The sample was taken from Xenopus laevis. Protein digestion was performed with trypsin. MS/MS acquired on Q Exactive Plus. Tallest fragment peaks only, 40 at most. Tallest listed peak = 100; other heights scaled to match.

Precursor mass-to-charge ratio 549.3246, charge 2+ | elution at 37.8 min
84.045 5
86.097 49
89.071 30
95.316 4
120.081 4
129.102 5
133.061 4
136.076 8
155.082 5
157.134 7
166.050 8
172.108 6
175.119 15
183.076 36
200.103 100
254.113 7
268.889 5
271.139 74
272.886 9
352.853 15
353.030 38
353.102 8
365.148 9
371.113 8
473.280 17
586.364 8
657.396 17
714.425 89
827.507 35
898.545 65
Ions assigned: 175.119 = y1 +R; 473.280 = y4 +ANI; 586.364 = y5 +L; 657.396 = y6 +A; 714.425 = y7 +G; 827.507 = y8 +L; 898.545 = y9 +A; 200.103 = b2 +AQ; 271.139 = b3 +A; 183.076 = b2-NH3; 254.113 = b3-NH3; 172.108 = a2; 84.045 = imm(Q-NH3); 86.097 = imm(L/I)
Shortlist:
  AQALGALANIR (confidence 99%)
Error: -0.6 ppm; Explained intensity: 76%; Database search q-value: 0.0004; Measured neutral mass: 1096.635 Da; Order not fixed by the main ion series: A1-Q2, A8-I10